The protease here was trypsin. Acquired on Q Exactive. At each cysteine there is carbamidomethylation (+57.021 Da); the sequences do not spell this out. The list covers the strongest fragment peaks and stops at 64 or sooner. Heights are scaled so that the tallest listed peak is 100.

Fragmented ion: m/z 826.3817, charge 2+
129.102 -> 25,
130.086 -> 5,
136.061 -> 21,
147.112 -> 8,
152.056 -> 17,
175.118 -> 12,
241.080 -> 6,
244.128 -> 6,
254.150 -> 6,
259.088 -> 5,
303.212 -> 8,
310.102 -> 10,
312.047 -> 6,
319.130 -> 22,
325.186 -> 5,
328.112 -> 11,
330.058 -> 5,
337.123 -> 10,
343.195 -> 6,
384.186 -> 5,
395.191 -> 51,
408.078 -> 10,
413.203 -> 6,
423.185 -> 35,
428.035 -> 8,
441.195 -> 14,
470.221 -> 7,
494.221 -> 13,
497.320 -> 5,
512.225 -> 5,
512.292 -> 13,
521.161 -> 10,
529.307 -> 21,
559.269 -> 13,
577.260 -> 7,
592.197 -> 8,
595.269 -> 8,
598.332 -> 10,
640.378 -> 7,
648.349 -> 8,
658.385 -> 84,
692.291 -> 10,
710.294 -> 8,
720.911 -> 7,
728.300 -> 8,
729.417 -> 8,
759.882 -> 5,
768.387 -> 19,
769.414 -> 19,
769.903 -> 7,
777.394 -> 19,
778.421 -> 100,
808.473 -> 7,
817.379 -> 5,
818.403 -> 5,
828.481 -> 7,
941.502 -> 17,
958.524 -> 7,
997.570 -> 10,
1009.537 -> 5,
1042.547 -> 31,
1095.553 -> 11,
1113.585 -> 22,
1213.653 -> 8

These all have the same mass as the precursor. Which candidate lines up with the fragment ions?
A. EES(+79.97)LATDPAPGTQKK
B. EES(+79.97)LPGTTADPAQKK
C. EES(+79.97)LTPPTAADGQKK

A

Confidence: 0.99
Explained peaks:
- 658.385: y(6)
- 1042.547: y(10)
- 129.102: y(1)-H2O
- 1113.585: y(11)
- 777.394: p-H3PO4++
- 941.502: y(9)
- 441.195: b(4)-H3PO4
- 328.112: b(3)-H3PO4
- 521.161: b(4)-H2O
- 408.078: b(3)-H2O
- 728.300: b(7)-H3PO4
- 147.112: y(1)
- 729.417: y(7)
- 648.349: y(13)-H3PO4++
- 592.197: b(5)-H2O
- 640.378: y(6)-H2O
- 241.080: b(2)-H2O
- 384.186: internal PGTQ
- 259.088: b(2)
- 817.379: p-H2O++
- 130.086: y(1)-NH3